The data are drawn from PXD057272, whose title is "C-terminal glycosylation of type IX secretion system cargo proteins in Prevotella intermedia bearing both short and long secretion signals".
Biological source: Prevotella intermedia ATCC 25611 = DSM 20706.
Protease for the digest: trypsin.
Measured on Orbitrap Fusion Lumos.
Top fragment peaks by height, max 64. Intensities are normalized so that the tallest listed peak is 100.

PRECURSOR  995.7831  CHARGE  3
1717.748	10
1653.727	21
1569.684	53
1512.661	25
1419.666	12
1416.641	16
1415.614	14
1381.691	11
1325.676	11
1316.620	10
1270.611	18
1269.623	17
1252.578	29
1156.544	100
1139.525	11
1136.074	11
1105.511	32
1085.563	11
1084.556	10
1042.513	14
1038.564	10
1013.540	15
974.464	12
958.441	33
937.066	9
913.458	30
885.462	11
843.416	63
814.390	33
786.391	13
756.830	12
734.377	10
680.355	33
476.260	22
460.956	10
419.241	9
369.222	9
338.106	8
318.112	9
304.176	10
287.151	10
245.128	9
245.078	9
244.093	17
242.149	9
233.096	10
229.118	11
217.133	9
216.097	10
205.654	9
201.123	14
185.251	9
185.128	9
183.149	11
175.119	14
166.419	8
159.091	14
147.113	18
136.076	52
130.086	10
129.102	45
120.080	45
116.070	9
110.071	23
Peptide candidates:
#1 FRYPSYVQDIM(+15.99)GPM(+31.99)FFDYGFGPFR [90%]
Intensity explained: 64%
Protein: Urocanate hydratase (hutU, A0A2A6EE48)
Position in protein: 419-442
Species: Prevotella intermedia
Measured neutral mass: 2984.327 Da
Residues whose order the peaks leave open: F1-R2, Y3-Y6, Q8-D9, G19-F20, P22-F23
Fragment assignments:
imm. F	120.080
imm. Y	136.076
y_1	175.119
int DI-CO	201.123
int QD-CO	216.097
int PF-CO	217.133
int DI	229.118
int QD	244.093
int PF	245.128
b_2-NH3	287.151
b_2	304.176
int GPM(+31.99)	318.112
y_3	419.241
y_4	476.260
y_6	680.355
y_12++	756.830
a_6	786.391
b_6	814.390
y_7	843.416
a_7	885.462
b_7	913.458
y_8	958.441
y_9	1105.511
b_9-NH3	1139.525
b_9	1156.544
y_10	1252.578
b_10	1269.623
y_11	1415.614
y_12	1512.661
y_13	1569.684